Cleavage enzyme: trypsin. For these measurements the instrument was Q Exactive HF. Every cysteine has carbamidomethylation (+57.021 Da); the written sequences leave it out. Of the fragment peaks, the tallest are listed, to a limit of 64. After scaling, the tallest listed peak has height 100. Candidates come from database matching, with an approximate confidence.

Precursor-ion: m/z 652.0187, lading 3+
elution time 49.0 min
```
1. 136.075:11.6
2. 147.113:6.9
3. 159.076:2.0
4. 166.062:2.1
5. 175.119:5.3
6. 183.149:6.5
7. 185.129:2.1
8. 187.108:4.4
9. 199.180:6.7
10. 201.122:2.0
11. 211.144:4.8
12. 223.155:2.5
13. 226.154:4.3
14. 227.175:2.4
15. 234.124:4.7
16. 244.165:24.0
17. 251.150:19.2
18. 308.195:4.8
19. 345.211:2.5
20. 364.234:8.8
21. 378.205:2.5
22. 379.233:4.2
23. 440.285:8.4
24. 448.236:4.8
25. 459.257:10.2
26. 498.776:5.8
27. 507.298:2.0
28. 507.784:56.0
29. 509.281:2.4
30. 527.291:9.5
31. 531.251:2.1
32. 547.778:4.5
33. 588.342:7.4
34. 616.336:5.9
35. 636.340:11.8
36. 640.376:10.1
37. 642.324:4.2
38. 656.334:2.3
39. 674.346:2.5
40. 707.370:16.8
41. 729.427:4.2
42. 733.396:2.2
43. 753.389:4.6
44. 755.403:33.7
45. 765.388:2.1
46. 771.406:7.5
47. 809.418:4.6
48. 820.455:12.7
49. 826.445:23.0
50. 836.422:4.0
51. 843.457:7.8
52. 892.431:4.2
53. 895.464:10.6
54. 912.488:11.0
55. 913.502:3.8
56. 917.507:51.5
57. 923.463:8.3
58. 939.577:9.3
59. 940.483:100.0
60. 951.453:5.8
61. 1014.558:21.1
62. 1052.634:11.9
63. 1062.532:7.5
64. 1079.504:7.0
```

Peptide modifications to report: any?
None.

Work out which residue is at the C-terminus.
K (lysine).

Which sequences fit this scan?
1) LRQEIDANPPLAGAYTPK - 99%

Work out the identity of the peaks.
136.075,immonium Y
147.113,y1
183.149,internal PL-CO
185.129,internal LA
211.144,internal PL
226.154,y2-H2O
244.165,y2
308.195,internal PPL
345.211,y3
378.205,b6^2+
379.233,internal PPLA
459.257,y9^2+
498.776,y10-H2O^2+
507.784,y10^2+
509.281,b4-H2O
527.291,b4
636.340,y6
640.376,b5
707.370,y7
755.403,b6
809.418,b7-NH3
820.455,y8
826.445,b7
895.464,b17-H2O^2+
912.488,a8
917.507,y9
923.463,b8-NH3
940.483,b8
1014.558,y10

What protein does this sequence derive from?
Staphylococcal nuclease domain-containing protein 1 (A0A7M7H6T8), residues 710 to 727 (not unique: other genes encoding it, 1).

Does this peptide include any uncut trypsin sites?
The count is 1, after R2.